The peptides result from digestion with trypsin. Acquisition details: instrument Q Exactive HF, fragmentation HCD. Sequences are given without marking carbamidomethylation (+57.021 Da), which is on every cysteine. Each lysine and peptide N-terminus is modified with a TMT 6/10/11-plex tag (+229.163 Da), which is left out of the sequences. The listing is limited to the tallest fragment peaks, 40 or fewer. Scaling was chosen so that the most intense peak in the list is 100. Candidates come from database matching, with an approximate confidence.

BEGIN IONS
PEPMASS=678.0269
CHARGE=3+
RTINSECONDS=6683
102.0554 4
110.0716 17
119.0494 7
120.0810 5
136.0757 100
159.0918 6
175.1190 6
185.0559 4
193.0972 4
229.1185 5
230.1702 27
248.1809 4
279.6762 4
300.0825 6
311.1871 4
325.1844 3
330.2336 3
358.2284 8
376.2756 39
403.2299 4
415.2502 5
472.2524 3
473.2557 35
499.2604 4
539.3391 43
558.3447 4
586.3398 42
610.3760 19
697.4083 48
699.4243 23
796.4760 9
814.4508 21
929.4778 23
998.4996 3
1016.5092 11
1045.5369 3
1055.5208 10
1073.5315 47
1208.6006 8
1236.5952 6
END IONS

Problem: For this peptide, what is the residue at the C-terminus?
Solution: Lysine (K)

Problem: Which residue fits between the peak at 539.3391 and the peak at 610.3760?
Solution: Spacing 71.0369 -> alanine (A), residue mass 71.0371.

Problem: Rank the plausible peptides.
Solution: {"QDILDDSGYVSAYK": "99%"}

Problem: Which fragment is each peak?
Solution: 376.2756: y1; 539.3391: y2; 610.3760: y3; 697.4083: y4; 796.4760: y5; 358.2284: b1; 473.2557: b2; 586.3398: b3; 699.4243: b4; 814.4508: b5; 929.4778: b6; 1016.5092: b7; 1073.5315: b8; 1236.5952: b9; 998.4996: b7-H2O; 1055.5208: b8-H2O; 330.2336: a1; 558.3447: a3; 1045.5369: a8; 1208.6006: a9; 229.1185: internal DI; 136.0757: imm Y; 230.1702: cleaved tag

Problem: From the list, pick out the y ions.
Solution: y1, y2, y3, y4 and y5.

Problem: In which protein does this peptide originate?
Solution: Tubulin polymerization-promoting protein family member 3 (Tppp3, Q9CRB6), residues 152 to 165.

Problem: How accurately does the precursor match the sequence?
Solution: The expected m/z is 678.0262, making the error +1.1 ppm.

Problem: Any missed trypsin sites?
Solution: No missed cleavages.